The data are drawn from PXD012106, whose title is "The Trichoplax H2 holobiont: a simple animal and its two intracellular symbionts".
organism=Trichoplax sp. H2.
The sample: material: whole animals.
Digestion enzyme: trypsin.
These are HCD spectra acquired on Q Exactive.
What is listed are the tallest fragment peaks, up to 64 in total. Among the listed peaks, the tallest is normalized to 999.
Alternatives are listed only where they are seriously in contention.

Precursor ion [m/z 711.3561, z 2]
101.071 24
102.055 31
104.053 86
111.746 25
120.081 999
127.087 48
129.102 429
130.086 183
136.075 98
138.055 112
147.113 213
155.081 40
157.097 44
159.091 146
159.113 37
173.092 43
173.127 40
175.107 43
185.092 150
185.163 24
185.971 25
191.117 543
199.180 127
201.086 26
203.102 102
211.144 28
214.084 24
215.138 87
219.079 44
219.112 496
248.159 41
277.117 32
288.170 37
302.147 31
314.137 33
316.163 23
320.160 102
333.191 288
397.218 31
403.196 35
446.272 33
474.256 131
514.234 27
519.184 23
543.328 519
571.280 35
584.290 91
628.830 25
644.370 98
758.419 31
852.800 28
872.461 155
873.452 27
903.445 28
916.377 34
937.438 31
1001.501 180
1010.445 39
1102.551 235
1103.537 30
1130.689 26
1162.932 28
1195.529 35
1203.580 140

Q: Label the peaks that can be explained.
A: 147.113: y1+ +K, 333.191: y2+ +W, 446.272: y3+ +I, 543.328: y4+ +P, 644.370: y5+ +T, 758.419: y6+ +N, 872.461: y7+ +N, 1001.501: y8+ +E, 1102.551: y9+ +T, 219.112: b2+ +FA, 320.160: b3+ +T, 129.102: y1-H2O+, 130.086: y1-NH3+, 316.163: y2-NH3+, 302.147: b3-H2O+, 403.196: b4-H2O+, 191.117: a2+, 155.081: int AT-H2O, 173.092: int AT, 175.107: int TT-CO, 185.092: int TT-H2O, 203.102: int TT, 211.144: int PI, 102.055: imm E, 120.081: imm F, 159.091: imm W

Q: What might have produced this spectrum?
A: FATTENNTPIWK
Posterior probability: 0.99